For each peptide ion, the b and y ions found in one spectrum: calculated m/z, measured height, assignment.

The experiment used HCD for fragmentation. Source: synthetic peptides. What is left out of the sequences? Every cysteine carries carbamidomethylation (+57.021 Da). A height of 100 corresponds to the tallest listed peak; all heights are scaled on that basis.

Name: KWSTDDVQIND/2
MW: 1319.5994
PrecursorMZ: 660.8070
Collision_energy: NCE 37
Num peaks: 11
134.045 19 y1
248.088 71 y2
361.172 6 y3
367.161 7 b6(2+)
402.214 10 b3
503.261 4 b4
618.288 19 b5
733.315 100 b6
832.384 47 b7
960.442 47 b8
1073.526 5 b9

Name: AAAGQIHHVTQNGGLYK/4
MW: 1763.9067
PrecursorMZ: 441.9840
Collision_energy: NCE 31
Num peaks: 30
136.074 59 immonium Y
143.081 100 b2
147.113 58 y1
214.119 6 b3
271.140 5 b4
310.176 62 y2
372.197 10 b11(3+)
393.704 10 b8(2+)
410.211 11 b12(3+)
423.260 10 y3
443.238 9 b9(2+)
480.282 29 y4
493.762 14 b10(2+)
517.939 9 y14(3+)
537.303 56 y5
541.618 32 y15(3+)
557.791 11 b11(2+)
558.793 27 y10(2+)
565.297 10 y16(3+)
614.813 6 b12(2+)
627.323 37 y11(2+)
651.346 37 y6
683.865 15 y12(2+)
776.405 37 y14(2+)
779.405 13 y7
786.401 21 b8
811.924 16 y15(2+)
880.452 21 y8
979.521 8 y9
1116.580 8 y10

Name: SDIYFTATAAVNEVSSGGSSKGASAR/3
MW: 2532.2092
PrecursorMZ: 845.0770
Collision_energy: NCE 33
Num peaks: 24
175.119 29 y1
203.066 13 b2
316.150 66 b3
333.188 13 y3
461.247 16 y5
479.214 11 b4
526.260 14 y12(2+)
697.337 25 y15(2+)
746.871 21 y16(2+)
782.390 21 y17(2+)
817.908 26 y18(2+)
820.427 12 y9
868.432 37 y19(2+)
877.449 32 y10
903.951 35 y20(2+)
954.474 40 y21(2+)
964.481 31 y11
1028.009 23 y22(2+)
1051.513 100 y12
1109.540 21 y23(2+)
1150.581 39 y13
1279.624 16 y14
1393.667 36 y15
1492.735 16 y16

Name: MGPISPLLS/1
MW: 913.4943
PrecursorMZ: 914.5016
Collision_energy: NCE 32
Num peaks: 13
189.069 2 b2
219.134 16 y2
286.122 31 b3
332.218 5 y3
399.206 13 b4
429.271 100 y4
486.238 28 b5
516.303 30 y5
583.291 9 b6
696.375 21 b7
726.440 10 y7
783.461 3 y8
809.459 18 b8

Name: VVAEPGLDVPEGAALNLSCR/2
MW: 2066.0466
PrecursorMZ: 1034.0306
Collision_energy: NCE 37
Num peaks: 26
175.119 4 y1
199.144 26 b2
270.181 14 b3
335.150 2 y2
399.224 2 b4
422.182 4 y3
535.266 4 y4
553.298 1 b6
594.296 2 y11(2+)
649.309 5 y5
666.382 1 b7
762.393 5 y6
781.409 1 b8
833.430 6 y7
834.922 1 y16(2+)
880.477 1 b9
904.467 3 y8
961.488 19 y9
1090.531 5 y10
1187.584 100 y11
1286.652 22 y12
1401.679 12 y13
1514.763 2 y14
1571.785 3 y15
1668.837 19 y16
1868.917 1 y18

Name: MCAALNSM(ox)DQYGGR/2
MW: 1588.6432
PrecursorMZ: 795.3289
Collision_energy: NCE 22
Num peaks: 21
175.119 10 y1
232.140 13 y2
289.162 28 y3
292.078 33 b2
363.116 49 b3
434.153 46 b4
452.225 24 y4
547.237 31 b5
661.280 8 b6
695.311 13 y6
729.809 30 y13(2+)
748.312 7 b7
842.346 14 y7
929.378 56 y8
1010.374 9 b9
1043.421 100 y9
1138.433 11 b10
1156.505 58 y10
1227.542 44 y11
1298.579 46 y12
1301.496 11 b11

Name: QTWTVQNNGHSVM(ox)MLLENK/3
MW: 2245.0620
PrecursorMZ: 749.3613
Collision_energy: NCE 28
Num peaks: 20
147.113 30 y1
230.114 36 b2
261.156 49 y2
390.198 16 y3
416.193 5 b3
503.282 24 y4
609.305 7 y10(2+)
637.815 15 y11(2+)
694.837 16 y12(2+)
747.407 7 y6
750.338 15 b13(2+)
751.858 57 y13(2+)
815.887 100 y14(2+)
865.422 93 y15(2+)
894.442 16 y7
915.945 75 y16(2+)
993.511 18 y8
1008.985 89 y17(2+)
1059.509 17 y18(2+)
1080.543 21 y9

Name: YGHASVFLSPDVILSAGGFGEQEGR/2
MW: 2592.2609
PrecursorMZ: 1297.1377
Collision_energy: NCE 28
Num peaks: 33
175.119 4 y1
232.140 14 y2
358.151 41 b3
361.183 5 y3
429.188 47 b4
489.242 11 y4
516.220 32 b5
615.289 72 b6
618.284 3 y5
675.306 15 y6
762.357 59 b7
822.374 3 y7
875.441 96 b8
879.396 7 y8
936.417 28 y9
962.473 100 b9
1007.454 19 y10
1094.486 34 y11
1174.553 12 b11
1187.095 24 y23(2+)
1207.570 29 y12
1215.606 5 y24(2+)
1273.621 13 b12
1320.654 21 y13
1386.705 14 b13
1419.723 18 y14
1499.789 12 b14
1534.750 5 y15
1631.802 71 y16
1657.858 4 b16
1718.834 49 y17
1831.918 11 y18
1978.987 15 y19

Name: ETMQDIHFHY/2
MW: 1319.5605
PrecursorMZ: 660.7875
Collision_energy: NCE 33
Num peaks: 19
182.081 13 y1
231.098 41 b2
319.140 100 y2
358.679 3 y5(2+)
416.193 3 y6(2+)
466.208 51 y3
480.222 10 y7(2+)
545.742 27 y8(2+)
570.251 8 b9(2+)
596.266 17 y9(2+)
603.267 63 y4
605.224 6 b5
716.352 35 y5
718.308 3 b6
831.378 64 y6
855.367 6 b7
959.437 40 y7
1002.435 4 b8
1090.477 34 y8

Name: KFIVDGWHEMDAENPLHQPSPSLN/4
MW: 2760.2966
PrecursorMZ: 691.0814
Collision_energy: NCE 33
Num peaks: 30
133.061 100 y1
246.145 14 y2
276.171 5 b2
333.177 1 y3
389.255 5 b3
430.230 6 y4
488.323 3 b4
492.259 4 b8(2+)
545.288 1 y10(2+)
556.780 9 b9(2+)
603.350 5 b5
622.300 2 b10(2+)
673.984 3 b17(3+)
679.814 8 b11(2+)
702.349 1 y13(2+)
715.332 6 b12(2+)
716.670 8 b18(3+)
778.032 6 b20(3+)
779.853 7 b13(2+)
810.383 1 b21(3+)
829.385 1 y22(3+)
836.875 9 b14(2+)
846.451 2 b7
885.401 2 b15(2+)
941.943 2 b16(2+)
983.510 1 b8
1010.473 5 b17(2+)
1074.502 5 b18(2+)
1166.544 2 b20(2+)
1258.587 1 b22(2+)

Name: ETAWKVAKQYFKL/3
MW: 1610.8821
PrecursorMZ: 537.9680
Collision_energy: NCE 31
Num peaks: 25
132.102 49 y1
231.098 18 b2
260.197 49 y2
302.135 6 b3
349.697 5 y5(2+)
407.265 22 y3
413.745 14 y6(2+)
449.263 14 y7(2+)
457.758 6 b8(2+)
488.214 3 b4
498.797 20 y8(2+)
562.845 73 y9(2+)
570.329 33 y4
655.885 55 y10(2+)
691.403 100 y11(2+)
698.387 36 y5
715.377 5 b6
740.901 63 b12(2+)
741.927 33 y12(2+)
786.414 5 b7
826.482 13 y6
897.519 21 y7
914.509 3 b8
996.588 19 y8
1124.683 6 y9

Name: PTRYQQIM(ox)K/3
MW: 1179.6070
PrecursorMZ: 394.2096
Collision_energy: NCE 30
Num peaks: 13
147.113 100 y1
199.108 13 b2
204.120 10 y3(2+)
294.148 24 y2
323.669 13 b5(2+)
332.178 22 y5(2+)
387.698 44 b6(2+)
407.232 25 y3
444.240 18 b7(2+)
518.272 11 b4
542.284 93 y8(2+)
646.331 14 b5
774.389 31 b6

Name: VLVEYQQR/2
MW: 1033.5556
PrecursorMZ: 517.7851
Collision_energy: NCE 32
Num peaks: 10
175.119 15 y1
213.160 60 b2
303.178 5 y2
312.228 3 b3
411.709 5 y6(2+)
431.236 10 y3
594.299 35 y4
723.342 60 y5
822.410 100 y6
935.495 13 y7

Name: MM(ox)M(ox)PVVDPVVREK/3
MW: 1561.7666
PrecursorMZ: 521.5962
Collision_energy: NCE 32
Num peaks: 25
147.113 6 y1
266.166 1 y4(2+)
276.155 1 y2
279.083 28 b2
315.700 1 y5(2+)
364.227 100 y6(2+)
421.740 11 y7(2+)
426.119 32 b3
432.257 8 y3
471.274 3 y8(2+)
520.809 3 y9(2+)
523.171 4 b4
531.325 46 y4
569.335 22 y10(2+)
622.240 31 b5
630.393 23 y5
642.853 11 y11(2+)
716.370 3 y12(2+)
721.308 7 b6
727.446 84 y6
836.335 9 b7
842.473 20 y7
941.541 12 y8
1040.610 2 y9
1137.663 4 y10